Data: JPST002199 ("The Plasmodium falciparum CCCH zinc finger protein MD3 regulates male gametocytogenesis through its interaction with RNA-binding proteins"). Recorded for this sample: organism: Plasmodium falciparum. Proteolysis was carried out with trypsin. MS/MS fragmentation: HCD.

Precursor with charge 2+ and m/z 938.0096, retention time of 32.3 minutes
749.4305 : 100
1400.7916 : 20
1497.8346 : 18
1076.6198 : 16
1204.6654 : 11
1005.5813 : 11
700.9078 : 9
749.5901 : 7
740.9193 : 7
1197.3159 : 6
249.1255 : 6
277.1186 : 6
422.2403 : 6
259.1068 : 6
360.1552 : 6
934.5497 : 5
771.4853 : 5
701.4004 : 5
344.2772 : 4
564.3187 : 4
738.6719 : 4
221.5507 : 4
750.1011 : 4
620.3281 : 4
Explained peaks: 771.4853 y8+ | 934.5497 y9+ +Y | 1005.5813 y10+ +A | 1076.6198 y11+ +A | 1204.6654 y12+ +Q | 1400.7916 y14+ +PV | 700.9078 y14++ | 1497.8346 y15+ +P | 749.4305 y15++ | 277.1186 b2+ +EF | 740.9193 y15-NH3++ | 259.1068 b2-H2O+ | 360.1552 b3-H2O+ | 249.1255 a2+ | 422.2403 PPVQ internal | 564.3187 PPVQAA internal
Assignment: EFTPPVQAAYQKVVAGVA (90%)
PTMs: none; Theoretical neutral mass: 1873.9938 Da; Precursor error: +5.8 ppm; Share of listed intensity explained: 86%; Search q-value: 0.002; Observed mass: 1874.005 Da; Residues the ladder does not order: E1-F2, P5-V6, Q11-A18